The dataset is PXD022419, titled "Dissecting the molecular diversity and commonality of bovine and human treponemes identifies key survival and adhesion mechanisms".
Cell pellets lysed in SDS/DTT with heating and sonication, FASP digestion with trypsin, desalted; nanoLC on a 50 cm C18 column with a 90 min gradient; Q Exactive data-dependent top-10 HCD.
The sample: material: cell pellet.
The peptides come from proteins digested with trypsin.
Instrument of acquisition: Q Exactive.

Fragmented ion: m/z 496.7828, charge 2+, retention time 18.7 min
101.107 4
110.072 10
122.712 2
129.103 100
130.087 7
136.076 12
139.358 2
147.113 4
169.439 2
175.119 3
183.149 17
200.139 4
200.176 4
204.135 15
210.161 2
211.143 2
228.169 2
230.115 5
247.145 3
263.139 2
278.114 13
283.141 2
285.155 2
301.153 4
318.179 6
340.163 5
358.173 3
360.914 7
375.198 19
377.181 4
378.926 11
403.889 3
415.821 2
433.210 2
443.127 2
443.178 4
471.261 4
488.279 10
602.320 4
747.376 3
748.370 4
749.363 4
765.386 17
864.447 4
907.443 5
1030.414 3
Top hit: KVYNIGNGK
Estimated probability: 0.99
Elemental formula: C44H73N13O13; Monoisotopic mass: 991.5451 Da; Precursor neutral mass: 991.551 Da; Residues whose order the peaks leave open: none
Peaks accounted for: {"101.107": "a1", "129.103": "y1-H2O", "130.087": "y1-NH3", "136.076": "imm. Y", "147.113": "y1", "200.176": "a2", "204.135": "y2", "210.161": "b2-H2O", "211.143": "b2-NH3", "228.169": "b2", "285.155": "NIG internal", "301.153": "y3-NH3", "318.179": "y3", "358.173": "y4-NH3", "375.198": "y4", "377.181": "VYN internal", "471.261": "y5-NH3", "488.279": "y5", "602.320": "y6", "748.370": "y7-NH3", "765.386": "y7", "864.447": "y8"}